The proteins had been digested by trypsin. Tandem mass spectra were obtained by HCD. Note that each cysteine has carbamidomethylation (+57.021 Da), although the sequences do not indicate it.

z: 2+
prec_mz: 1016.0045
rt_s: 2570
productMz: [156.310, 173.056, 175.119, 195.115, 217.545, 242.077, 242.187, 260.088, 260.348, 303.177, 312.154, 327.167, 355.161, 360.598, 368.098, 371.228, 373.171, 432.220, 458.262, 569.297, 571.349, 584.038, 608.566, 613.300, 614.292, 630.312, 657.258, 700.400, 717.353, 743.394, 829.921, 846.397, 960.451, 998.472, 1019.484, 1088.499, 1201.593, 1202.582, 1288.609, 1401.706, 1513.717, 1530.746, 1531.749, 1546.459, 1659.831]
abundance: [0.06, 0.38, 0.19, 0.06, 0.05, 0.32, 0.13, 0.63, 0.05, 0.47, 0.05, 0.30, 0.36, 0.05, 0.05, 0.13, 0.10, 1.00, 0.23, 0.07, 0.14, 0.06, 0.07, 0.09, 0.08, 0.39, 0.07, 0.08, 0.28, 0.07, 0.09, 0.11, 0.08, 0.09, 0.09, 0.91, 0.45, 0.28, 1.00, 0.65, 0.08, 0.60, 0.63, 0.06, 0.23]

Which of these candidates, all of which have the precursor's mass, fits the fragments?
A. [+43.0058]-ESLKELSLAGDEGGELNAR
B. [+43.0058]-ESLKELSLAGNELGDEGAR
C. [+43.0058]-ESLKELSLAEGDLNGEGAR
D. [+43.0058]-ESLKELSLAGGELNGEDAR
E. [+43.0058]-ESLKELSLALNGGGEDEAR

[+43.0058]-ESLKELSLAGNELGDEGAR, choice B. In terms of matched b and y ions, the counts are 13 for A, 16 for B, 14 for C, 13 for D and 12 for E.

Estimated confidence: very strong
Identified fragments: 1288.61 = y13+, 432.22 = y4+, 1088.50 = y11+, 1401.71 = y14+, 1531.75 = y15+ M+1, 260.09 = b2+, 1530.75 = y15+, 303.18 = y3+, 1201.59 = y12+, 630.31 = b5+, 173.06 = b1+, 355.16 = b3-H2O+, 242.08 = b2-H2O+, 717.35 = y7+, 458.26 = SLKE internal, 175.12 = y1+, 371.23 = LKE internal, 242.19 = LK internal, 846.40 = y8+, 373.17 = b3+, 829.92 = y16++, 1513.72 = y15-NH3+, 743.39 = b6+